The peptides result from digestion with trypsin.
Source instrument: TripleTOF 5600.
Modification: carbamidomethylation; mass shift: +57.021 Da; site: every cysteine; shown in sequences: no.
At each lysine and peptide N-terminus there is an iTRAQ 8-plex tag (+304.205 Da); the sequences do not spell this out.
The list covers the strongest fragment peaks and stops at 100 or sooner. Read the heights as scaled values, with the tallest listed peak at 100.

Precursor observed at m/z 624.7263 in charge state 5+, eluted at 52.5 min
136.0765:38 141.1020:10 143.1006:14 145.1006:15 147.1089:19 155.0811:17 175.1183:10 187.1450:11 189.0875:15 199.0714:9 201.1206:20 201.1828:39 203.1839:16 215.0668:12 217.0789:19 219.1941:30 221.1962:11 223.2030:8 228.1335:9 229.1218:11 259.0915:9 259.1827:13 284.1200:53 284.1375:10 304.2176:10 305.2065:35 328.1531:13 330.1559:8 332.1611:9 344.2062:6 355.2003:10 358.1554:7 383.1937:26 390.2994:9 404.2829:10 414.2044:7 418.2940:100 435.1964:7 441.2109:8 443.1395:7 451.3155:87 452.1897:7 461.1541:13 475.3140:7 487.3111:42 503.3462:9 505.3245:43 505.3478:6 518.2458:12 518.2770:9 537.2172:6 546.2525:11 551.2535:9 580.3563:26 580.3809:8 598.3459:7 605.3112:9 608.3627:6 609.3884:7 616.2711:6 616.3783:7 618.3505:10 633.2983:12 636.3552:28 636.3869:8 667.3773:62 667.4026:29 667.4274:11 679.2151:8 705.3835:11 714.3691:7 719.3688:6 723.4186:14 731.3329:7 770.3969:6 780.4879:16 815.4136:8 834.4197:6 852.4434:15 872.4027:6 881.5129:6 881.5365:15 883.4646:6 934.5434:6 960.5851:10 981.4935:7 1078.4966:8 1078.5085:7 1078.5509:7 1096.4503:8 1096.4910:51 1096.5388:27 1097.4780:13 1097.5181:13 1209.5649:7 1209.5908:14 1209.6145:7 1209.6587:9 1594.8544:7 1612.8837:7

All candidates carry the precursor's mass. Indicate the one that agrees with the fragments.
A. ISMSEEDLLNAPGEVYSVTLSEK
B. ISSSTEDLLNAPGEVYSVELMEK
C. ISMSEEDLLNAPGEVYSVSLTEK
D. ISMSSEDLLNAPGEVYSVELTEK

A

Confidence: confident, 99%
Labelled peaks: {"136.0765": "imm Y", "284.1200": "internal-PGE", "383.1937": "internal-PGEV", "390.2994": "a1", "418.2940": "b1", "451.3155": "y1", "487.3111": "b2-H2O", "505.3245": "b2", "546.2525": "internal-PGEVY", "580.3563": "y2", "608.3627": "a3", "618.3505": "b3-H2O", "636.3552": "b3", "667.4026": "y3", "705.3835": "b4-H2O", "780.4879": "y4", "834.4197": "b5-H2O", "852.4434": "b5", "881.5129": "y5", "981.4935": "b6", "1078.5085": "b7-H2O", "1096.4910": "b7", "1209.5908": "b8", "1594.8544": "y12-H2O", "1612.8837": "y12"}